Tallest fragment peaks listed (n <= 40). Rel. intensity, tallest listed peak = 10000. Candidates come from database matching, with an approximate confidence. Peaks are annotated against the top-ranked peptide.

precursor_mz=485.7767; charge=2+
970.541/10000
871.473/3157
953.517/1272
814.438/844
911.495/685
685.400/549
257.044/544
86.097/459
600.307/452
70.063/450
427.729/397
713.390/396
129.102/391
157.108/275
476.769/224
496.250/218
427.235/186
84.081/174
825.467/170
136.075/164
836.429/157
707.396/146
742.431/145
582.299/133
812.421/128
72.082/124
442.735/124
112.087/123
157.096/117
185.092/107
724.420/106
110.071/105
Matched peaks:
814.438 y7
724.420 b6
427.235 b7(2+) +E
707.396 b6-NH3
836.429 b7-NH3
476.769 precursor-H2O(2+)
970.541 precursor
70.063 immonium P
72.082 immonium V
86.097 immonium L/I
112.087 immonium R-NH3
Suggested sequence: RPLSRNEV
Est. probability: 0.90
Other possibilities: none close
Chemical formula: C40H71N15O13
Error: +3.4 ppm
Bonds covered: 3 of 7
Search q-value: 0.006
Protein match: Outer mitochondrial transmembrane helix translocase (ATAD1, Q8NBU5)
Taxon: Homo sapiens

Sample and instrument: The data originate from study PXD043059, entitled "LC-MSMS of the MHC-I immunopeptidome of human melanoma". This one is from Homo sapiens. Conditions of this sample: extract: MHC class I immunoprecipitated peptides. Sample preparation did not include digestion with a protease. Spectra from orbitrap.